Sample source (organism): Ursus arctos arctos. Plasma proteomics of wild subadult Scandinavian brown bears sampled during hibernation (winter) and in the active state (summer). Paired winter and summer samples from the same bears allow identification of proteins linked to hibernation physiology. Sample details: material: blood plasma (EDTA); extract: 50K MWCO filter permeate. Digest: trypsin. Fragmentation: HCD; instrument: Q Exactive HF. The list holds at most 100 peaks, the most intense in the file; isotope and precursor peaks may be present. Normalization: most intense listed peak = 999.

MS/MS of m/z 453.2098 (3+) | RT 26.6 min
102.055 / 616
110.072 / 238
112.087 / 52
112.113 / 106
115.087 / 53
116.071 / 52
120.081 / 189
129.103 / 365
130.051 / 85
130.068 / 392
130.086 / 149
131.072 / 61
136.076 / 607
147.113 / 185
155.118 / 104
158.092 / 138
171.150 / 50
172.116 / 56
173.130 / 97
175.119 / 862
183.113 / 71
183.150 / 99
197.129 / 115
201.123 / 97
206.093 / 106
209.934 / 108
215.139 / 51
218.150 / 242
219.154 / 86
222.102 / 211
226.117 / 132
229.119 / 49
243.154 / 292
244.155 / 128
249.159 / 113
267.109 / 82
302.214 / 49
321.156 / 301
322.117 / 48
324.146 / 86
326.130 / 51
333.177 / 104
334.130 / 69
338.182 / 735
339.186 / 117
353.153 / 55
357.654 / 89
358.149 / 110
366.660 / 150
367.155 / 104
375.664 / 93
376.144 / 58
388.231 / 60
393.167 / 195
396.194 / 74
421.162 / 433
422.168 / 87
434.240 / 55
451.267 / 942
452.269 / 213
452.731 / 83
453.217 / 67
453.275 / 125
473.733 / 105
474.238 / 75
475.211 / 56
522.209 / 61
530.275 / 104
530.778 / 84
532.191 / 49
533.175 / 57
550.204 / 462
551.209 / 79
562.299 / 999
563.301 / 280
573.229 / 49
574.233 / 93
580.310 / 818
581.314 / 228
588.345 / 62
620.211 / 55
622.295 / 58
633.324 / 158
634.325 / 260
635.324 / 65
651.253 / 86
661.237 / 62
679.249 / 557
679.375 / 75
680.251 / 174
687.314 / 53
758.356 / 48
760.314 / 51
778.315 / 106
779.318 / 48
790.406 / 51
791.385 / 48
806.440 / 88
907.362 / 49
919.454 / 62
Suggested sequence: N[-17.0265]WHEEVELYR
Conf.: likely
Not ruled out: none in contention
Measured neutral mass: 1356.608 Da
Fragment ions: 102.055 imm(E); 110.072 imm(H); 112.087 imm(R-NH3); 136.076 imm(Y); 158.092 y1-NH3+; 175.119 y1+; 201.123 EV-CO internal; 229.119 EV internal; 267.109 HE internal; 321.156 y2-NH3+; 324.146 WH internal; 338.182 y2+; 339.186 y2+ iso1; 393.167 a3+; 421.162 b3+; 422.168 b3+ iso1; 434.240 y3-NH3+; 451.267 y3+; 452.269 y3+ iso1; 453.275 y3+ iso2; 522.209 a4+; 532.191 b4-H2O+; 533.175 b4-NH3+; 550.204 b4+; 551.209 b4+ iso1; 562.299 y4-H2O+; 563.301 y4-H2O+ iso1; 580.310 y4+; 581.314 y4+ iso1; 622.295 y9-NH3++; 651.253 a5+; 661.237 b5-H2O+; 679.249 b5+; 679.375 y5+; 680.251 b5+ iso1; 760.314 b6-H2O+; 778.315 b6+; 779.318 b6+ iso1; 790.406 y6-H2O+; 791.385 y6-NH3+; 907.362 b7+; 919.454 y7-H2O+